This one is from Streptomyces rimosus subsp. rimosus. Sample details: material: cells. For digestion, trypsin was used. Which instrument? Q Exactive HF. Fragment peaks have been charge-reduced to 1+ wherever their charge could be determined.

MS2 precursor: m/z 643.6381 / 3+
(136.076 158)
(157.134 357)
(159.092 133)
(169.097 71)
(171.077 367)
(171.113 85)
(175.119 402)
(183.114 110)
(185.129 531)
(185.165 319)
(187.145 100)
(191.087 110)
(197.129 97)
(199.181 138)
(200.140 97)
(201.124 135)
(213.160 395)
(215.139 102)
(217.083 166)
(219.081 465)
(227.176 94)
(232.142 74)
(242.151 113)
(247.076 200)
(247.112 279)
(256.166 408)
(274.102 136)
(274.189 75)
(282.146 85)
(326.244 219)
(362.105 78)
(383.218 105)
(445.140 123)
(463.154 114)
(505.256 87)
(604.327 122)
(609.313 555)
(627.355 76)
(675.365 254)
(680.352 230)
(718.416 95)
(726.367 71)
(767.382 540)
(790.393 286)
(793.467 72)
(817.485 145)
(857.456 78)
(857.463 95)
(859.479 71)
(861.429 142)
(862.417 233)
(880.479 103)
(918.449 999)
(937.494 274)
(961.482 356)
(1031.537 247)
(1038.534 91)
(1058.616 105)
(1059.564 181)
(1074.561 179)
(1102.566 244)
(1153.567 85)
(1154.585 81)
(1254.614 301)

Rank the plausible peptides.
* DMDTIVTDTGLSAPEAHR | almost certain

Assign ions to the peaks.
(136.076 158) ?
(157.134 357) ?
(159.092 133) ?
(169.097 71) ?
(171.077 367) ?
(171.113 85) ?
(175.119 402) y1
(183.114 110) ?
(185.129 531) ?
(185.165 319) ?
(187.145 100) ?
(191.087 110) ?
(197.129 97) ?
(199.181 138) ?
(200.140 97) ?
(201.124 135) ?
(213.160 395) ?
(215.139 102) ?
(217.083 166) ?
(219.081 465) a2
(227.176 94) ?
(232.142 74) ?
(242.151 113) ?
(247.076 200) b2
(247.112 279) ?
(256.166 408) ?
(274.102 136) ?
(274.189 75) ?
(282.146 85) ?
(326.244 219) ?
(362.105 78) b3
(383.218 105) y3
(445.140 123) b4-H2O
(463.154 114) b4
(505.256 87) ?
(604.327 122) ?
(609.313 555) y5
(627.355 76) ?
(675.365 254) ?
(680.352 230) y6
(718.416 95) ?
(726.367 71) ?
(767.382 540) y7
(790.393 286) ?
(793.467 72) ?
(817.485 145) ?
(857.456 78) ?
(857.463 95) ?
(859.479 71) ?
(861.429 142) ?
(862.417 233) ?
(880.479 103) y8
(918.449 999) ?
(937.494 274) y9
(961.482 356) ?
(1031.537 247) ?
(1038.534 91) y10
(1058.616 105) ?
(1059.564 181) ?
(1074.561 179) ?
(1102.566 244) ?
(1153.567 85) y11
(1154.585 81) ?
(1254.614 301) y12

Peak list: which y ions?
y1, y3, y5, y6, y7, y8, y9, y10, y11 and y12.

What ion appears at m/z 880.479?
m/z 880.479 is identified as y8, representing the last 8 residues (LSAPEAHR), charge 1+.

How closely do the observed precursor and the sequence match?
Calculation gives m/z 643.6388, hence an error of -1.1 ppm.

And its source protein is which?
Lactose phosphotransferase system repressor (glpR6, A0ABY3ZCV0), residues 225 to 242.